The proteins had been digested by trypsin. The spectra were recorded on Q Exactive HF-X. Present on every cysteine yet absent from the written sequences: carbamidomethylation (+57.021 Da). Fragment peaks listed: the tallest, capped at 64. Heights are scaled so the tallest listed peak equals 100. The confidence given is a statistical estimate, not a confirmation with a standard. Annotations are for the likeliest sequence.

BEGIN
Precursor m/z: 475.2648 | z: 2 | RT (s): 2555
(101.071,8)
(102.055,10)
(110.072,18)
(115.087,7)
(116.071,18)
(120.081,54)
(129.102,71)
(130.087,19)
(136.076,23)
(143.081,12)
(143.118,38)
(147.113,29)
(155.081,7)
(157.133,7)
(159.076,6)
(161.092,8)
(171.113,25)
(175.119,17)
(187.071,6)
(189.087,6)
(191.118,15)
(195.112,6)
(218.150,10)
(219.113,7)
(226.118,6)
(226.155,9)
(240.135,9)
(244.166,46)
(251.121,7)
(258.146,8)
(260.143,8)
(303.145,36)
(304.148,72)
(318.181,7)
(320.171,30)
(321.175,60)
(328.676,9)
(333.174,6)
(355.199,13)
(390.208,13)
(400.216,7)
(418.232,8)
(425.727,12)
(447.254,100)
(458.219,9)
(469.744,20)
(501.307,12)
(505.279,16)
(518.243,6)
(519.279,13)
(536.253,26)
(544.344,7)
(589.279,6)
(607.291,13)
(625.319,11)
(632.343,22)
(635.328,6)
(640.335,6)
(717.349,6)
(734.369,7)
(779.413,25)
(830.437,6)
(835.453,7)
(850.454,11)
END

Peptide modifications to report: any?
No, none to report.

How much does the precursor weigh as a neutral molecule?
948.515 Da, where the mass equals 2 times (m/z − 1.00728).

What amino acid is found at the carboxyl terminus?
K, that is, lysine.

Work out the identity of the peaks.
- 147.113: y1 +K
- 244.166: y2 +P
- 501.307: y4 +KE
- 632.343: y5 +M
- 779.413: y6 +F
- 390.208: y6^2
- 850.454: y7 +A
- 425.727: y7^2
- 171.113: b2 +VA
- 318.181: b3 +F
- 129.102: y1-H2O
- 130.087: y1-NH3
- 226.155: y2-H2O
- 355.199: y3-H2O
- 143.118: a2
- 536.253: int(FMKE)
- 102.055: immonium E
- 120.081: immonium F

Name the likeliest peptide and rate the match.
VAFMKEPK (very strong)

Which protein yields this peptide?
Ankyrin (DPMN_032705, A0A9D4RI74, Dreissena polymorpha), residues 444 to 451.

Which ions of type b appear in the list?
b2 and b3.

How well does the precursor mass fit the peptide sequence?
The computed m/z is 475.2624; the error is therefore +5.0 ppm.

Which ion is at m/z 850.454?
It is y7 at m/z 850.454: the last 7 residues (AFMKEPK), charge 1+.